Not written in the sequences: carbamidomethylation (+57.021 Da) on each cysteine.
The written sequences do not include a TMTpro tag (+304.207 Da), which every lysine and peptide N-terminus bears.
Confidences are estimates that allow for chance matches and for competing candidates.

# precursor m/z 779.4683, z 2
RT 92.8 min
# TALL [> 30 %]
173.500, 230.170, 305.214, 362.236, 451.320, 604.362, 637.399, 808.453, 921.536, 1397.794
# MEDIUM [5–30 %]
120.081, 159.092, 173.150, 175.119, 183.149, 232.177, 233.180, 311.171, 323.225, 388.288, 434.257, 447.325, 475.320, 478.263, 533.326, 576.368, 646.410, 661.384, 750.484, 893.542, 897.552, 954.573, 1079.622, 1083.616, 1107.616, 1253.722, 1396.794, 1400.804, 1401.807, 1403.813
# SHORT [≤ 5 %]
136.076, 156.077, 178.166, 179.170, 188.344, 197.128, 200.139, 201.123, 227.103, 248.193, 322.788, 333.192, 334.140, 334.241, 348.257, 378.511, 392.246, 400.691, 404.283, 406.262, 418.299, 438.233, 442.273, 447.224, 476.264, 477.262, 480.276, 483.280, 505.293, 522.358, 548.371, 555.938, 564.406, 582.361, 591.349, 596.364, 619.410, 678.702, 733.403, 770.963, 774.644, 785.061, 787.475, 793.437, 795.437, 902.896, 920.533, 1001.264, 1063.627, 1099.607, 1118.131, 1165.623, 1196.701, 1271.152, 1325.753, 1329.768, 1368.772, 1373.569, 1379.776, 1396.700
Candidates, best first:
* GLEGFLWK (prob. 99%)
PTMs: only the fixed ones
Calculated mass: 1556.9212 Da
Share of listed intensity explained: 55%
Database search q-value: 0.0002
Order taken from the database: none
Annotated peaks: 120.081 is immonium F | 159.092 is immonium W | 305.214 is intact tag | 334.140 is internal EGF | 334.241 is a1 | 362.236 is b1 | 447.224 is internal LEGF | 447.325 is a2 | 451.320 is y1 | 475.320 is b2 | 576.368 is a3 | 604.362 is b3 | 637.399 is y2 | 661.384 is b4 | 750.484 is y3 | 808.453 is b5 | 893.542 is a6 | 897.552 is y4 | 921.536 is b6 | 954.573 is y5 | 1079.622 is a7 | 1083.616 is y6 | 1107.616 is b7 | 1196.701 is y7

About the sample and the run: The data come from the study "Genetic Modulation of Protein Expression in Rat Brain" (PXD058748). Sample: Rattus norvegicus. The digestion used trypsin. The instrument was Orbitrap Fusion, and the fragmentation method was HCD.